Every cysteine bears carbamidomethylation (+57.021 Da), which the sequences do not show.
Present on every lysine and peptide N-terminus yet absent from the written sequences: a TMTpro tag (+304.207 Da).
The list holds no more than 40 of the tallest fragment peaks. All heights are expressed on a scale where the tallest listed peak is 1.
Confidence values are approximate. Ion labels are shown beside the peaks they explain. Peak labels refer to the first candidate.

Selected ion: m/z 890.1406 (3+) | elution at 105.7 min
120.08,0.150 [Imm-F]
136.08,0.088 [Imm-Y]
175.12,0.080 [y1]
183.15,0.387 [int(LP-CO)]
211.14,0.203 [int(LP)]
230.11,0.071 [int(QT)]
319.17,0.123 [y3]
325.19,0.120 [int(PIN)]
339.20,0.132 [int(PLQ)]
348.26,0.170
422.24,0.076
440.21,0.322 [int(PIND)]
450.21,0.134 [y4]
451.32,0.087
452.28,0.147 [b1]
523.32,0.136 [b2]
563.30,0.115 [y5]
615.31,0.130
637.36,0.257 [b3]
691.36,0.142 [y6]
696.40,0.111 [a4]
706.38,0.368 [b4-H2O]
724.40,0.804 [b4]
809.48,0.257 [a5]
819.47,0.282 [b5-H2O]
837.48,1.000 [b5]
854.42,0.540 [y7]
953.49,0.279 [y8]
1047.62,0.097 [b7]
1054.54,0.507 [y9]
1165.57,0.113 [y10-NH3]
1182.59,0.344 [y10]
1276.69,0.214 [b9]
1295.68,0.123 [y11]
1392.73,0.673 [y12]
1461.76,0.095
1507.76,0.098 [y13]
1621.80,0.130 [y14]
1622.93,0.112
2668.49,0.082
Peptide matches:
  FANSLPINDPLQTVYQLMSGR: very strong
Elemental formula: C113[13C]7H191N29[15N]2O35S; Mass error: -0.6 ppm; Intensity explained: 92%; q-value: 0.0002; Precursor neutral mass: 2667.400 Da

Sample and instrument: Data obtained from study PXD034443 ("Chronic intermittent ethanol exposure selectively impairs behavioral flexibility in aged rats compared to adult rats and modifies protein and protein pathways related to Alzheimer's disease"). The sample was obtained from Rattus norvegicus. Sample details: material: hippocampus; time: aged (70 weeks old at start); tmt mix: ethanol gavage and water gavage rats; fraction: 24. Cleavage enzyme: trypsin. Instrument | Q Exactive HF.